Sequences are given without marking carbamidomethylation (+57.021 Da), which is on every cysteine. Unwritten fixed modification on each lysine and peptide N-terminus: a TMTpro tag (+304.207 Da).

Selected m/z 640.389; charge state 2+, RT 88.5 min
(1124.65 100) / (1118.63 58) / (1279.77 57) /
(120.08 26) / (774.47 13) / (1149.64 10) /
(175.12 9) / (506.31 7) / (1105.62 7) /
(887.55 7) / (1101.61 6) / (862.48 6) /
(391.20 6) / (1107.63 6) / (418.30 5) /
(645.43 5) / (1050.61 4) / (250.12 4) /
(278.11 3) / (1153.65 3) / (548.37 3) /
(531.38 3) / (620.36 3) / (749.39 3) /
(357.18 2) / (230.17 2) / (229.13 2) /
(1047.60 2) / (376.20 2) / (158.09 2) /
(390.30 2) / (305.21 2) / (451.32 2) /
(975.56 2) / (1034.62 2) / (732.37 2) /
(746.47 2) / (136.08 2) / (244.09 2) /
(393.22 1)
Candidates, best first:
1. LLNELFAR, probability 99%
Mods: only the fixed ones
Formula: C53[13C]7H99N13[15N]2O15
Share of listed intensity explained: 42%
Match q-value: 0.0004
Protein match: Adenylate cyclase type 3 (Adcy3, P21932)
Location: 343-350
Taxon: Rattus norvegicus
Observed mass: 1278.763 Da
Order not shown by the fragments: none
Explained peaks: 175.12 [y(1)+], 393.22 [y(3)+], 506.31 [y(4)+], 749.39 [y(6)+], 862.48 [y(7)+], 418.30 [b(1)+], 531.38 [b(2)+], 645.43 [b(3)+], 774.47 [b(4)+], 887.55 [b(5)+], 1034.62 [b(6)+], 158.09 [y(1)-NH3+], 229.13 [y(2)-NH3+], 376.20 [y(3)-NH3+], 732.37 [y(6)-NH3+], 390.30 [a(1)+], 746.47 [a(4)+], 1279.77 [parent+], 357.18 [internal LNE], 120.08 [imm. F], 305.21 [intact tag]

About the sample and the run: The sample originates from Rattus norvegicus. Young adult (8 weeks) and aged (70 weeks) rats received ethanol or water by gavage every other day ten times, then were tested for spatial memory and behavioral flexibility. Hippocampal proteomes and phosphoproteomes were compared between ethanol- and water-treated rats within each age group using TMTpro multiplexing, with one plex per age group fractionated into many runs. Sample details: material: hippocampus; time: young adult (8 weeks old at start); tmt mix: ethanol gavage and water gavage rats; fraction: 19. enzyme=trypsin. Tandem mass spectra were obtained on Q Exactive HF.